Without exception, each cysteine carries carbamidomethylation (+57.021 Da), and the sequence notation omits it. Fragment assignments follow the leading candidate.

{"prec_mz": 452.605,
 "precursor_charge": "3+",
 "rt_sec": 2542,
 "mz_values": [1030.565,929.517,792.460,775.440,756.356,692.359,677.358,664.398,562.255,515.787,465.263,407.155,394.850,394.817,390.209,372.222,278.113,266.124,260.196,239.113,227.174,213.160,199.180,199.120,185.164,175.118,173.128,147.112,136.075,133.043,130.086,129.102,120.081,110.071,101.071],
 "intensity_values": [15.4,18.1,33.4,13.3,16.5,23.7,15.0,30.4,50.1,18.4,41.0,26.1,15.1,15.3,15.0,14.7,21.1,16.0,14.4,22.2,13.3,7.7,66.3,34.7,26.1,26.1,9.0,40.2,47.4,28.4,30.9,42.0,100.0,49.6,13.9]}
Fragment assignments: 147.11 = y1; 260.20 = y2; 664.40 = y5; 792.46 = y6; 929.52 = y7; 465.26 = y7^2; 1030.57 = y8; 515.79 = y8^2; 227.17 = b2; 129.10 = y1-H2O; 130.09 = y1-NH3; 775.44 = y6-NH3; 199.18 = a2; 185.16 = LV-CO internal; 213.16 = LV internal; 239.11 = TH internal; 266.12 = HQ internal; 101.07 = immonium Q; 110.07 = immonium H; 136.08 = immonium Y
Putative peptide: ILVTHQLQYLK
Reliability: 99%
PTMs: none
Elemental formula: C64H106N16O16

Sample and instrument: The biological material was derived from Bos taurus. Cells incubated 12 h in RPMI with 20% EV-depleted FCS; EV isolated from supernatant by ultracentrifugation, trypsin-digested; nanoLC-MS/MS on Q Exactive HF with Ultimate 3000; label-free quantification in Progenesis QI, Mascot search. Experimental condition: strain: TBL20 (BL20 infected with Theileria annulata Hissar); material: extracellular vesicles from culture supernatant; treatment: Theileria annulata infection; time: 12 hours conditioning; medium: RPMI with 20% EV-depleted fetal calf serum; extract: ultracentrifugation EV pellet, tryptic digest. Proteolysis: trypsin.